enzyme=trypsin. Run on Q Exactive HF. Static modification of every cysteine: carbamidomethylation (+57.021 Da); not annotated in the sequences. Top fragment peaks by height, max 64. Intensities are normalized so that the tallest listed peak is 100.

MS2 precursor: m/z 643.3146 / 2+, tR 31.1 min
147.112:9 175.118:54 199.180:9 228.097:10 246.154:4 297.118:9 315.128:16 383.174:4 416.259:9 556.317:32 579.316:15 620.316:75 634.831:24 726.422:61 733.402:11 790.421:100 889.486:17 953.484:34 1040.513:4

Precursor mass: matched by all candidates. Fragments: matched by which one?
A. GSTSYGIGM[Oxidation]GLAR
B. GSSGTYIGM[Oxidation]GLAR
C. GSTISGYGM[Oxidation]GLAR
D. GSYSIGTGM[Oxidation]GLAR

A, i.e. GSTSYGIGM[Oxidation]GLAR. How many b and y ions match? 8 for A, 5 for B, 5 for C and 4 for D.

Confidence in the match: 0.99
Ions assigned: 175.118 y1; 228.097 b3-18; 246.154 y2; 315.128 b4-18; 416.259 y4; 556.317 y6-64; 620.316 y6; 726.422 y8-64; 733.402 y7; 790.421 y8; 889.486 y9-64; 953.484 y9; 1040.513 y10